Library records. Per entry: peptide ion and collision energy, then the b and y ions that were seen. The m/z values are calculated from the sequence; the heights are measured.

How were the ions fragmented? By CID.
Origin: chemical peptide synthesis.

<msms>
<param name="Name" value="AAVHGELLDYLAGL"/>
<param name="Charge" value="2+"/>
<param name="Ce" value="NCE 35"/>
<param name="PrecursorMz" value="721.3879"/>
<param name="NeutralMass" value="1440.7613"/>
<peaks>
<p mz="260.160" intensity="7" annotation="y3"/>
<p mz="373.245" intensity="7" annotation="y4"/>
<p mz="535.269" intensity="15" annotation="b10²⁺"/>
<p mz="536.308" intensity="8" annotation="y5"/>
<p mz="565.273" intensity="4" annotation="b6"/>
<p mz="591.811" intensity="63" annotation="b11²⁺"/>
<p mz="627.330" intensity="100" annotation="b12²⁺"/>
<p mz="650.351" intensity="1" annotation="y12²⁺"/>
<p mz="651.335" intensity="10" annotation="y6"/>
<p mz="655.841" intensity="72" annotation="b13²⁺"/>
<p mz="678.357" intensity="7" annotation="b7"/>
<p mz="764.419" intensity="4" annotation="y7"/>
<p mz="791.441" intensity="20" annotation="b8"/>
<p mz="877.503" intensity="2" annotation="y8"/>
<p mz="906.468" intensity="17" annotation="b9"/>
<p mz="1069.531" intensity="33" annotation="b10"/>
<p mz="1182.615" intensity="41" annotation="b11"/>
<p mz="1253.652" intensity="12" annotation="b12"/>
<p mz="1310.674" intensity="5" annotation="b13"/>
</peaks>
</msms>

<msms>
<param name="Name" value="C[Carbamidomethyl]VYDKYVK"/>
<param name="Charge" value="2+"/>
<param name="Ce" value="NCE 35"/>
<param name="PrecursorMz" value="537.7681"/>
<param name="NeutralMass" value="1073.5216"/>
<peaks>
<p mz="246.181" intensity="5" annotation="y2"/>
<p mz="260.106" intensity="24" annotation="b2"/>
<p mz="408.219" intensity="5" annotation="y6²⁺"/>
<p mz="409.245" intensity="14" annotation="y3"/>
<p mz="415.181" intensity="1" annotation="b6²⁺"/>
<p mz="423.170" intensity="8" annotation="b3"/>
<p mz="457.753" intensity="3" annotation="y7²⁺"/>
<p mz="652.366" intensity="15" annotation="y5"/>
<p mz="666.292" intensity="4" annotation="b5"/>
<p mz="815.430" intensity="100" annotation="y6"/>
<p mz="829.355" intensity="10" annotation="b6"/>
<p mz="914.498" intensity="3" annotation="y7"/>
<p mz="928.423" intensity="33" annotation="b7"/>
</peaks>
</msms>

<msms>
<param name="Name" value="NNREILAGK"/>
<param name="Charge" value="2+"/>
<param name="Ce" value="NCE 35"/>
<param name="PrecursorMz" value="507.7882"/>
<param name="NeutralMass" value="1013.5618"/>
<peaks>
<p mz="147.113" intensity="5" annotation="y1"/>
<p mz="204.134" intensity="33" annotation="y2"/>
<p mz="229.093" intensity="2" annotation="b2"/>
<p mz="257.622" intensity="5" annotation="b4²⁺"/>
<p mz="275.171" intensity="40" annotation="y3"/>
<p mz="314.164" intensity="2" annotation="b5²⁺"/>
<p mz="370.706" intensity="5" annotation="b6²⁺"/>
<p mz="385.194" intensity="12" annotation="b3"/>
<p mz="388.255" intensity="29" annotation="y4"/>
<p mz="393.745" intensity="5" annotation="y7²⁺"/>
<p mz="406.225" intensity="5" annotation="b7²⁺"/>
<p mz="434.735" intensity="12" annotation="b8²⁺"/>
<p mz="450.767" intensity="19" annotation="y8²⁺"/>
<p mz="501.340" intensity="19" annotation="y5"/>
<p mz="514.237" intensity="10" annotation="b4"/>
<p mz="627.321" intensity="36" annotation="b5"/>
<p mz="630.382" intensity="7" annotation="y6"/>
<p mz="740.405" intensity="79" annotation="b6"/>
<p mz="786.483" intensity="7" annotation="y7"/>
<p mz="811.442" intensity="100" annotation="b7"/>
<p mz="868.464" intensity="52" annotation="b8"/>
</peaks>
</msms>

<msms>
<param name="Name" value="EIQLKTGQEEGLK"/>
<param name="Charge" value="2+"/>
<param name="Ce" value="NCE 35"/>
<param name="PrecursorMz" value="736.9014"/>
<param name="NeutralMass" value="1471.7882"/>
<peaks>
<p mz="243.134" intensity="2" annotation="b2"/>
<p mz="317.218" intensity="9" annotation="y3"/>
<p mz="352.185" intensity="2" annotation="y6²⁺"/>
<p mz="371.193" intensity="19" annotation="b3"/>
<p mz="446.261" intensity="11" annotation="y4"/>
<p mz="484.277" intensity="9" annotation="b4"/>
<p mz="495.267" intensity="4" annotation="y9²⁺"/>
<p mz="551.809" intensity="4" annotation="y10²⁺"/>
<p mz="575.304" intensity="5" annotation="y5"/>
<p mz="607.307" intensity="46" annotation="b11²⁺"/>
<p mz="612.372" intensity="4" annotation="b5"/>
<p mz="615.838" intensity="16" annotation="y11²⁺"/>
<p mz="663.849" intensity="2" annotation="b12²⁺"/>
<p mz="672.380" intensity="28" annotation="y12²⁺"/>
<p mz="703.362" intensity="4" annotation="y6"/>
<p mz="713.419" intensity="11" annotation="b6"/>
<p mz="760.384" intensity="39" annotation="y7"/>
<p mz="861.431" intensity="100" annotation="y8"/>
<p mz="898.499" intensity="4" annotation="b8"/>
<p mz="989.526" intensity="51" annotation="y9"/>
<p mz="1027.542" intensity="5" annotation="b9"/>
<p mz="1102.610" intensity="30" annotation="y10"/>
<p mz="1156.584" intensity="7" annotation="b10"/>
<p mz="1213.606" intensity="5" annotation="b11"/>
<p mz="1230.669" intensity="5" annotation="y11"/>
<p mz="1326.690" intensity="7" annotation="b12"/>
</peaks>
</msms>

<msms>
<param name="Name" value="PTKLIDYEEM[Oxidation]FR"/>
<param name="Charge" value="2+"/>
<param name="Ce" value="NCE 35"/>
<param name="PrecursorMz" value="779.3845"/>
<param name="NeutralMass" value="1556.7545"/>
<peaks>
<p mz="322.187" intensity="3" annotation="y2"/>
<p mz="327.203" intensity="14" annotation="b3"/>
<p mz="440.287" intensity="30" annotation="b4"/>
<p mz="469.223" intensity="6" annotation="y3"/>
<p mz="553.371" intensity="27" annotation="b5"/>
<p mz="598.265" intensity="15" annotation="y4"/>
<p mz="668.398" intensity="65" annotation="b6"/>
<p mz="680.334" intensity="58" annotation="y10²⁺"/>
<p mz="727.308" intensity="30" annotation="y5"/>
<p mz="730.858" intensity="16" annotation="y11²⁺"/>
<p mz="831.461" intensity="10" annotation="b7"/>
<p mz="890.371" intensity="100" annotation="y6"/>
<p mz="960.504" intensity="9" annotation="b8"/>
<p mz="1005.398" intensity="96" annotation="y7"/>
<p mz="1089.546" intensity="6" annotation="b9"/>
<p mz="1118.482" intensity="78" annotation="y8"/>
<p mz="1231.566" intensity="39" annotation="y9"/>
<p mz="1236.582" intensity="2" annotation="b10"/>
<p mz="1359.661" intensity="4" annotation="y10"/>
<p mz="1383.650" intensity="3" annotation="b11"/>
</peaks>
</msms>

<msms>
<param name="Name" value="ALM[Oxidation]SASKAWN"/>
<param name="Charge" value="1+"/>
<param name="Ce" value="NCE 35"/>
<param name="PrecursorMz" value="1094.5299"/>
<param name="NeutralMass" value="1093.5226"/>
<peaks>
<p mz="419.196" intensity="1" annotation="b4"/>
<p mz="490.233" intensity="7" annotation="b5"/>
<p mz="518.272" intensity="5" annotation="y4"/>
<p mz="577.265" intensity="11" annotation="b6"/>
<p mz="605.304" intensity="11" annotation="y5"/>
<p mz="676.341" intensity="3" annotation="y6"/>
<p mz="705.360" intensity="14" annotation="b7"/>
<p mz="763.373" intensity="6" annotation="y7"/>
<p mz="776.397" intensity="57" annotation="b8"/>
<p mz="910.409" intensity="4" annotation="y8"/>
<p mz="962.476" intensity="100" annotation="b9"/>
</peaks>
</msms>

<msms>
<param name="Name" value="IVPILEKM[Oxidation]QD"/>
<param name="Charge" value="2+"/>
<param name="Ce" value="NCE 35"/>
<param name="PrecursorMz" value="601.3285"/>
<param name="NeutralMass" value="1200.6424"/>
<peaks>
<p mz="213.160" intensity="2" annotation="b2"/>
<p mz="495.252" intensity="100" annotation="y8²⁺"/>
<p mz="534.810" intensity="4" annotation="b9²⁺"/>
<p mz="536.381" intensity="2" annotation="b5"/>
<p mz="537.234" intensity="3" annotation="y4"/>
<p mz="544.786" intensity="1" annotation="y9²⁺"/>
<p mz="665.423" intensity="2" annotation="b6"/>
<p mz="666.276" intensity="3" annotation="y5"/>
<p mz="779.360" intensity="2" annotation="y6"/>
<p mz="989.497" intensity="11" annotation="y8"/>
</peaks>
</msms>

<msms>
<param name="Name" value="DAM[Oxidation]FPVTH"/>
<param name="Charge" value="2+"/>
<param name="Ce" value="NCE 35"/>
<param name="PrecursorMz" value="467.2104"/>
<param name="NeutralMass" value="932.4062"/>
<peaks>
<p mz="156.077" intensity="2" annotation="y1"/>
<p mz="187.071" intensity="5" annotation="b2"/>
<p mz="257.124" intensity="3" annotation="y2"/>
<p mz="334.107" intensity="47" annotation="b3"/>
<p mz="356.193" intensity="4" annotation="y3"/>
<p mz="374.178" intensity="100" annotation="y6²⁺"/>
<p mz="409.697" intensity="18" annotation="y7²⁺"/>
<p mz="453.246" intensity="74" annotation="y4"/>
<p mz="481.175" intensity="13" annotation="b4"/>
<p mz="578.228" intensity="2" annotation="b5"/>
<p mz="600.314" intensity="97" annotation="y5"/>
<p mz="677.296" intensity="2" annotation="b6"/>
<p mz="747.349" intensity="15" annotation="y6"/>
<p mz="778.344" intensity="2" annotation="b7"/>
</peaks>
</msms>

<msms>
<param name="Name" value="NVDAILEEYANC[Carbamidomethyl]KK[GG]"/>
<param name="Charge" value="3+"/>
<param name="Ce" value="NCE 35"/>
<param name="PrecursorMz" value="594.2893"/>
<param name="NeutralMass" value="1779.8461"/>
<peaks>
<p mz="214.119" intensity="4" annotation="b2"/>
<p mz="513.267" intensity="2" annotation="b5"/>
<p mz="549.281" intensity="1" annotation="y3"/>
<p mz="578.259" intensity="2" annotation="y8²⁺"/>
<p mz="634.801" intensity="4" annotation="y9²⁺"/>
<p mz="663.324" intensity="1" annotation="y4"/>
<p mz="691.343" intensity="3" annotation="y10²⁺"/>
<p mz="726.861" intensity="3" annotation="y11²⁺"/>
<p mz="734.361" intensity="1" annotation="y5"/>
<p mz="784.375" intensity="100" annotation="y12²⁺"/>
<p mz="833.909" intensity="2" annotation="y13²⁺"/>
</peaks>
</msms>

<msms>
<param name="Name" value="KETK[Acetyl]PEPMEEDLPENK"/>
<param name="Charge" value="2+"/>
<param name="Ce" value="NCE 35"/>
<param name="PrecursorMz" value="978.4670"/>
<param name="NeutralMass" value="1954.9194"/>
<peaks>
<p mz="359.193" intensity="5" annotation="b3"/>
<p mz="390.198" intensity="1" annotation="y3"/>
<p mz="487.251" intensity="60" annotation="y4"/>
<p mz="529.298" intensity="15" annotation="b4"/>
<p mz="600.335" intensity="52" annotation="y5"/>
<p mz="601.274" intensity="8" annotation="y10²⁺"/>
<p mz="621.290" intensity="2" annotation="b10²⁺"/>
<p mz="626.351" intensity="3" annotation="b5"/>
<p mz="665.795" intensity="2" annotation="y11²⁺"/>
<p mz="678.803" intensity="2" annotation="b11²⁺"/>
<p mz="714.322" intensity="5" annotation="y12²⁺"/>
<p mz="715.362" intensity="10" annotation="y6"/>
<p mz="735.345" intensity="2" annotation="b12²⁺"/>
<p mz="755.393" intensity="22" annotation="b6"/>
<p mz="783.871" intensity="2" annotation="b13²⁺"/>
<p mz="799.374" intensity="6" annotation="y13²⁺"/>
<p mz="844.405" intensity="23" annotation="y7"/>
<p mz="848.393" intensity="14" annotation="b14²⁺"/>
<p mz="849.898" intensity="8" annotation="y14²⁺"/>
<p mz="852.446" intensity="2" annotation="b7"/>
<p mz="905.414" intensity="1" annotation="b15²⁺"/>
<p mz="914.419" intensity="59" annotation="y15²⁺"/>
<p mz="1112.529" intensity="10" annotation="b9"/>
<p mz="1201.541" intensity="52" annotation="y10"/>
<p mz="1241.572" intensity="7" annotation="b10"/>
<p mz="1330.583" intensity="3" annotation="y11"/>
<p mz="1356.599" intensity="91" annotation="b11"/>
<p mz="1427.636" intensity="100" annotation="y12"/>
<p mz="1469.683" intensity="85" annotation="b12"/>
<p mz="1597.741" intensity="3" annotation="y13"/>
<p mz="1695.778" intensity="13" annotation="b14"/>
<p mz="1698.789" intensity="8" annotation="y14"/>
<p mz="1809.821" intensity="3" annotation="b15"/>
<p mz="1827.832" intensity="3" annotation="y15"/>
</peaks>
</msms>